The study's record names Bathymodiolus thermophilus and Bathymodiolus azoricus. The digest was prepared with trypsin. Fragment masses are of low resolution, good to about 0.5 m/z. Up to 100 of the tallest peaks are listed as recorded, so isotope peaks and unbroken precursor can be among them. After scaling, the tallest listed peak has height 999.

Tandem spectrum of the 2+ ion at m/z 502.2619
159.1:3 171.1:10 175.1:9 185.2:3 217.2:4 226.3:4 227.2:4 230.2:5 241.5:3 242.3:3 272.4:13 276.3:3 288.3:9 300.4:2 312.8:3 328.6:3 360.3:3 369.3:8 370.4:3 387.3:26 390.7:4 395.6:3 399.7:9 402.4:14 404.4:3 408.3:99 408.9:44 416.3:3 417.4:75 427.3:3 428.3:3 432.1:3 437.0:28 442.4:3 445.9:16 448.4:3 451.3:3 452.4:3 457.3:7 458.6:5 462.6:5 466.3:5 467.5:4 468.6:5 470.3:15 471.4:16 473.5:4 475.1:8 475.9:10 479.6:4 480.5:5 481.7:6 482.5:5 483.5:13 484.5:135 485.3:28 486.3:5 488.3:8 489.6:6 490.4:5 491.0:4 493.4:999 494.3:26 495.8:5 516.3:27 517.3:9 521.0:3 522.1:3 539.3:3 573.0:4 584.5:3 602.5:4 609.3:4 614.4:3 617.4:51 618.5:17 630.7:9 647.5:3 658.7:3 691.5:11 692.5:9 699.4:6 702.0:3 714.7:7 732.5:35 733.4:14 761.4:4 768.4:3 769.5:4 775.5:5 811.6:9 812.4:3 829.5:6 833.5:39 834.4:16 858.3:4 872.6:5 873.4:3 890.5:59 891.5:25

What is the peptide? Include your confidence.
1. IGTDTNNIR (0.99)

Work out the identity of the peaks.
387.3 b4, 408.3 y7-H2O^2+, 417.4 y7^2+, 437.0 y8-H2O^2+, 493.4 precursor-H2O^2+, 516.3 y4, 517.3 y4 iso1, 617.4 y5, 618.5 y5 iso1, 732.5 y6, 733.4 y6 iso1, 833.5 y7, 834.4 y7 iso1, 890.5 y8, 891.5 y8 iso1

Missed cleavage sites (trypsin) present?
Count: 0.